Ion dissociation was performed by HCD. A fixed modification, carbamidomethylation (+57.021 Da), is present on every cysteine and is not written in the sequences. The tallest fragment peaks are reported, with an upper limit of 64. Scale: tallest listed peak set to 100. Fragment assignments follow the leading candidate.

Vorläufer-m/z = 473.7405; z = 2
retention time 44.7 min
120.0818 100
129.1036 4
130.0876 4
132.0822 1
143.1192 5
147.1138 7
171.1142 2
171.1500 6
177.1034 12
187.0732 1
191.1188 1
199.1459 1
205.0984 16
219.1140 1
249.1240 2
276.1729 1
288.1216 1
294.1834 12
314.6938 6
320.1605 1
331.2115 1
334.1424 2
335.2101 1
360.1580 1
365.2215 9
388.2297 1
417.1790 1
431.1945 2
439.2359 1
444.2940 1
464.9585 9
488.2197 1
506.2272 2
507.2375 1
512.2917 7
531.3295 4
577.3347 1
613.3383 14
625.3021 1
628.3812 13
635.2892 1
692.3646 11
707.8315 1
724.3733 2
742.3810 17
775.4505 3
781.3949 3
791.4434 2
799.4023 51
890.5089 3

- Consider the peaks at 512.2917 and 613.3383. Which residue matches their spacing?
  Gap 101.0466: threonine (T), residue mass 101.0477.

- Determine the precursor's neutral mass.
  It comes to 945.466 Da, via (m/z − 1.00728) × 2.

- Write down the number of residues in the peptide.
  Residues: 8.

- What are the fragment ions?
  120.08 -> imm F; 129.10 -> y1-H2O; 130.09 -> y1-NH3; 147.11 -> y1; 177.10 -> a2; 187.07 -> internal GE; 191.12 -> internal FA-CO; 205.10 -> b2; 219.11 -> internal FA; 249.12 -> internal TF; 276.17 -> y2-H2O; 288.12 -> internal GET; 294.18 -> y2; 320.16 -> internal TFA; 334.14 -> b3; 365.22 -> y3; 417.18 -> b4-H2O; 512.29 -> y4; 613.34 -> y5; 635.29 -> b6-H2O; 724.37 -> y6-H2O; 742.38 -> y6; 781.39 -> y7-H2O; 799.40 -> y7

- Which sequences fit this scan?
  FGETFAFK - 99%